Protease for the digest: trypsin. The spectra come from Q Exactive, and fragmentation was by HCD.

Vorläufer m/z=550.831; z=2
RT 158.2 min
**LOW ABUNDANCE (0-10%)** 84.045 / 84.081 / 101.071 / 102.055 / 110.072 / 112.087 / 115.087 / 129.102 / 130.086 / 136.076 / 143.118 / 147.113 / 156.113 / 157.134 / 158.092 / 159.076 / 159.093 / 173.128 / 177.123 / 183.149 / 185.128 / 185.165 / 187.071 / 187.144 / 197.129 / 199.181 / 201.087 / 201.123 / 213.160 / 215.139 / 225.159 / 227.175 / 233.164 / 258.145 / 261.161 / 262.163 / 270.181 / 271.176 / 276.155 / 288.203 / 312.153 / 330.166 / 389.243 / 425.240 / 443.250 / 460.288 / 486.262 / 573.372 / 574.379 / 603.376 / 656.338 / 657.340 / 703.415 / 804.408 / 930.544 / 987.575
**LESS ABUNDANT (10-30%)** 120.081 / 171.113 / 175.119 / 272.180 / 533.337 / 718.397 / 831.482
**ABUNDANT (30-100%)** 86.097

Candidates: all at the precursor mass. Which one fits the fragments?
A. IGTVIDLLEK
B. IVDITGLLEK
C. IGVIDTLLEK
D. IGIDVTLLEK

IGVIDTLLEK, choice C. Ion matches (b and y): 6 for A, 5 for B, 10 for C and 7 for D.

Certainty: 0.99
Interpreted peaks:
  147.113 y1 +K
  276.155 y2 +E
  389.243 y3 +L
  603.376 y5 +TL
  718.397 y6 +D
  831.482 y7 +I
  930.544 y8 +V
  987.575 y9 +G
  171.113 b2 +IG
  270.181 b3 +V
  129.102 y1-H2O
  130.086 y1-NH3
  258.145 y2-H2O
  143.118 a2
  185.165 internal-VI-CO
  187.144 internal-TL-CO
  197.129 internal-TL-H2O
  199.181 internal-LL-CO
  213.160 internal-VI
  215.139 internal-TL
  227.175 internal-LL
  312.153 internal-IDT-H2O
  330.166 internal-IDT
  443.250 internal-IDTL
  84.045 E-H2O immonium
  84.081 K-NH3 immonium
  86.097 L/I immonium
  102.055 E immonium